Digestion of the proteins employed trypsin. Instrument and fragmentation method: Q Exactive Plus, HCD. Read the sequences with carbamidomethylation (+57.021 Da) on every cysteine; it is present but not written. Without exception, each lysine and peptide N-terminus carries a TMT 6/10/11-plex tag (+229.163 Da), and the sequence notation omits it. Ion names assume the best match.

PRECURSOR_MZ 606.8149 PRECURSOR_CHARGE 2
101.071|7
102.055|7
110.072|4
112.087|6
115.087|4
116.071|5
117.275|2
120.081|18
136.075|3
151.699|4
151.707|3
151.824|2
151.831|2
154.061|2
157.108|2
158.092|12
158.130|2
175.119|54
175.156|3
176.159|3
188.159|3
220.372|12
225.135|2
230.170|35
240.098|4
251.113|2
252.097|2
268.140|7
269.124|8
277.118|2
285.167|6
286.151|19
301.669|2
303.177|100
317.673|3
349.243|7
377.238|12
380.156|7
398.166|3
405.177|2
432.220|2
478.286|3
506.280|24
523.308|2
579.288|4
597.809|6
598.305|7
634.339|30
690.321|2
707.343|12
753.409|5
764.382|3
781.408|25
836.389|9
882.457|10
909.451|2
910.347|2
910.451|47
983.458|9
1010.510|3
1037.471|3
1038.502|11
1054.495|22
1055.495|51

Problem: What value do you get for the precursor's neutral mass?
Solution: The m/z less the proton mass (1.00728), all multiplied by 2, is 1211.615 Da.

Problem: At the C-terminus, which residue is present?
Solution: R = arginine.

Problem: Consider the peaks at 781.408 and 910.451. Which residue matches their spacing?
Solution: Subtraction gives 129.043, which matches the residue mass of glutamate (E) (129.043).

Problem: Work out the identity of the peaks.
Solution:
* 101.071 = Imm-Q
* 102.055 = Imm-E
* 112.087 = Imm-R-NH3
* 120.081 = Imm-F
* 157.108 = y(1)-H2O
* 158.092 = y(1)-NH3
* 175.119 = y(1)
* 230.170 = whole tag
* 277.118 = int FE
* 285.167 = y(2)-H2O
* 286.151 = y(2)-NH3
* 303.177 = y(2)
* 349.243 = a(1)
* 377.238 = b(1)
* 405.177 = int EQF
* 432.220 = y(3)
* 478.286 = a(2)
* 506.280 = b(2)
* 579.288 = y(4)
* 597.809 = parent-H2O++
* 598.305 = parent-NH3++
* 634.339 = b(3)
* 690.321 = y(5)-NH3
* 707.343 = y(5)
* 753.409 = a(4)
* 764.382 = b(4)-NH3
* 781.408 = b(4)
* 836.389 = y(6)
* 882.457 = a(5)
* 910.451 = b(5)
* 1010.510 = a(6)
* 1038.502 = b(6)

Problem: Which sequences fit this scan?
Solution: FEQFEQR - 0.99

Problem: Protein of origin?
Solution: Phage shock protein PspA (pspA, A0ABX6NHK4), residues 168 to 174.